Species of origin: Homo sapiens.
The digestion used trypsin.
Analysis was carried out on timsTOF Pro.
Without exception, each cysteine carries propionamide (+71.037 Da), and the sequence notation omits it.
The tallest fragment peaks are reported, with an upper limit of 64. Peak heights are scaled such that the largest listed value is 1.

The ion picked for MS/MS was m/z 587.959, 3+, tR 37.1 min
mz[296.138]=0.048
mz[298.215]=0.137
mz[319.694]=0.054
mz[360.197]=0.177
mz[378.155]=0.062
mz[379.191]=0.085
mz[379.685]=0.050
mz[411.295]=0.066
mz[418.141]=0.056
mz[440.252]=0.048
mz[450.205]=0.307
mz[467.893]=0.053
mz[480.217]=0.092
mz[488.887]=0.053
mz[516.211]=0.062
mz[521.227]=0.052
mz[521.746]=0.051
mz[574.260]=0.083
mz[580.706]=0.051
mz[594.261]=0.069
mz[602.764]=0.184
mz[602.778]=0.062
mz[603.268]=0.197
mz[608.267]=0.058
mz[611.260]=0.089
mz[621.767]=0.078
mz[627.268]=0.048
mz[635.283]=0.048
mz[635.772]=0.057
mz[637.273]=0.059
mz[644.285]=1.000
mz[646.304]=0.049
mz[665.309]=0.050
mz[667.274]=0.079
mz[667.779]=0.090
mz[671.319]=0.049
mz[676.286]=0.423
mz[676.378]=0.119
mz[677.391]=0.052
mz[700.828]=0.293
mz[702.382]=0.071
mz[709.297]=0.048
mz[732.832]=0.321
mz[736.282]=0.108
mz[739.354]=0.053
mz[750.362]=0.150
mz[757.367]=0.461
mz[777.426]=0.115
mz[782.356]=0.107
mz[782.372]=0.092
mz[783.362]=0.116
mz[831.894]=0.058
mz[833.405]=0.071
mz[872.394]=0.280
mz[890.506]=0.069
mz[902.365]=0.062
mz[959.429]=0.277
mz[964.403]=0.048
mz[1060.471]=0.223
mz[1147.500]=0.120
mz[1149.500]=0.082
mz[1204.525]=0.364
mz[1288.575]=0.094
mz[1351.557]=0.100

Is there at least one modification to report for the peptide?
Yes, this peptide carries oxidation on M5.

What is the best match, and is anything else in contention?
VVVLM(+15.99)GSTSDLGHCEK (confidence 99%)

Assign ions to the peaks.
y5 = 644.285, y6 = 757.367, y12++ = 676.286, y11 = 1204.525, y13++ = 732.832, y3 = 450.205, y13-CH4SO++ = 700.828, y7 = 872.394, y8 = 959.429, y9 = 1060.471, y11++ isotope = 603.268, y11++ = 602.764, internal-VLM(+15.99) = 360.197, y14-CH4SO++ = 750.362, b3 = 298.215, y10 = 1147.500, y14++ = 782.356, y12 = 1351.557, y8++ = 480.217, y12-NH3++ = 667.779, y6++ = 379.191, y10++ = 574.260, y12-H2O++ = 667.274, b7 = 702.382, y11-NH3++ = 594.261, b4 = 411.295, y15++ = 831.894, y6-H2O = 739.354, y13+++ = 488.887